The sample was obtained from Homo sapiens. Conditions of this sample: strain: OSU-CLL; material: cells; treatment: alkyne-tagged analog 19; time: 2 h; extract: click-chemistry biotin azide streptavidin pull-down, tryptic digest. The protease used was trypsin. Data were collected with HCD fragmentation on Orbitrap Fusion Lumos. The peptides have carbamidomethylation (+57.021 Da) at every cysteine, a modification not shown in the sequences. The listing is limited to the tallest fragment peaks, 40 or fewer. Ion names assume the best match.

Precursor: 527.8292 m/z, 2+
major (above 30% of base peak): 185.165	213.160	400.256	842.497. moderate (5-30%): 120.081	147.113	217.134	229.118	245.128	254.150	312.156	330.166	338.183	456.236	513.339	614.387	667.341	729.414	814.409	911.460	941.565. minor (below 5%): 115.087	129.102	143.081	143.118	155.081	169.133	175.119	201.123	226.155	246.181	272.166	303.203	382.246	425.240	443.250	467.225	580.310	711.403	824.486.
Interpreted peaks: 129.102 is y1-H2O+, 147.113 is y1+, 155.081 is int(PG), 185.165 is a2+, 201.123 is int(LD-CO), 213.160 is b2+, 229.118 is int(LD), 246.181 is y2+, 254.150 is int(PGV), 303.203 is y3+, 312.156 is int(LDT-H2O), 330.166 is int(LDT), 382.246 is y4-H2O+, 400.256 is y4+, 443.250 is int(LDTL), 513.339 is y5+, 614.387 is y6+, 711.403 is y7-H2O+, 729.414 is y7+, 824.486 is y8-H2O+, 842.497 is y8+, 941.565 is y9+
Match: LVLDTLPGVK
Match probability: 0.99
PTMs: none | Chemical formula: C49H87N11O14 | Calculated monoisotopic mass: 1053.6434 Da | Error: +0.4 ppm | Share of listed intensity explained: 77% | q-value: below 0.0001 | Source protein: Regulator of G-protein signaling 14 (RGS14, O43566) | Taxon: Homo sapiens | Neutral mass: 1053.644 Da